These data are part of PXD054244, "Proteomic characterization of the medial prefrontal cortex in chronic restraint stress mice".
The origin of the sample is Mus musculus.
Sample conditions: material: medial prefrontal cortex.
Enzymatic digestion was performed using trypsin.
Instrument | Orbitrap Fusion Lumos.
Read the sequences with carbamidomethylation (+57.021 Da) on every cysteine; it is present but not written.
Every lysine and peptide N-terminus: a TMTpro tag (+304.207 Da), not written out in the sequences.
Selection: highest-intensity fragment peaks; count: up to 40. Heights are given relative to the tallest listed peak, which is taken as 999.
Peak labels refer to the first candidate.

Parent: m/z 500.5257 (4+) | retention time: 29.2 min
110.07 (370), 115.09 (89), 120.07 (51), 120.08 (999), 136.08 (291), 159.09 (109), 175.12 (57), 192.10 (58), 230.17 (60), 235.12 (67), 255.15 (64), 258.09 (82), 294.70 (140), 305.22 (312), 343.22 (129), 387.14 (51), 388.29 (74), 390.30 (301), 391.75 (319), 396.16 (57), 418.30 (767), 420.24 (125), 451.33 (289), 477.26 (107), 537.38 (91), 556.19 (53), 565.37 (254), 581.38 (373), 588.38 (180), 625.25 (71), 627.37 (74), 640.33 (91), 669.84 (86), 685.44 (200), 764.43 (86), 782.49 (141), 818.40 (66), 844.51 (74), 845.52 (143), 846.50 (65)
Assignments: 451.33 (y1 +K); 588.38 (y2 +H); 294.70 (y2^2); 685.44 (y3 +P); 343.22 (y3^2); 782.49 (y4 +P); 391.75 (y4^2); 418.30 (b1 +L); 565.37 (b2 +F); 390.30 (a1); 537.38 (a2); 235.12 (HP internal); 258.09 (PC internal); 387.14 (PCE internal); 110.07 (immonium H); 120.08 (immonium F); 305.22 (cleaved tag)
Peptide: LFPCEEHPPHK
Match confidence: secure
Mods: only the fixed ones; Elemental formula: C79[13C]14H141N19[15N]4O23S; Calculated monoisotopic mass: 1998.0642 Da; Error: +4.7 ppm; Share of listed intensity explained: 67%; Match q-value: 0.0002; Protein: BAG family molecular chaperone regulator 5 (Bag5, Q8CI32); Protein's organism: Mus musculus; Stretches of unproven order: P3-H7